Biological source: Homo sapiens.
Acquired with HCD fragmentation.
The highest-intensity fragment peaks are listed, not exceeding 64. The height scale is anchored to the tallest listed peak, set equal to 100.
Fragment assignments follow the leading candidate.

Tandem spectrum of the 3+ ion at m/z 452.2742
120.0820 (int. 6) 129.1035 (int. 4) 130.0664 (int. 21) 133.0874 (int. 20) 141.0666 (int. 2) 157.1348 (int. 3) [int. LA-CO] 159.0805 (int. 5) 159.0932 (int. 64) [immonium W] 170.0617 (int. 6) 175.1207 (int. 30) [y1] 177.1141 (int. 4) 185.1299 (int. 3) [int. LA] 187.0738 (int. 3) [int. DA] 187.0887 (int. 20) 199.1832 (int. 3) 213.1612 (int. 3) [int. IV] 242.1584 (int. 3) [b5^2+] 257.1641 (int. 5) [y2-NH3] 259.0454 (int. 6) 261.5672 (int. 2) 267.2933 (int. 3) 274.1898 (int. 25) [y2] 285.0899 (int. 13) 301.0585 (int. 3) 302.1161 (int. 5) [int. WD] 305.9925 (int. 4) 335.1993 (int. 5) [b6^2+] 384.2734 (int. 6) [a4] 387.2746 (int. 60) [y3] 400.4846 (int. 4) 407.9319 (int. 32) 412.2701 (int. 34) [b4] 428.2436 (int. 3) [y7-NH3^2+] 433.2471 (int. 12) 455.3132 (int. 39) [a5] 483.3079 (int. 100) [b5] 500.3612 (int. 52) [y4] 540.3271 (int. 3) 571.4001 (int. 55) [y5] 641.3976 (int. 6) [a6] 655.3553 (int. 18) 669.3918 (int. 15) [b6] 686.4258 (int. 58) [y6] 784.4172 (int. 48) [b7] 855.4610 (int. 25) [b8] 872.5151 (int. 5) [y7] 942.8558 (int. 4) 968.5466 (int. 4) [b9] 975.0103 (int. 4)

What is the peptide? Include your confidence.
RLAAAWDALIVR
P(correct): 99%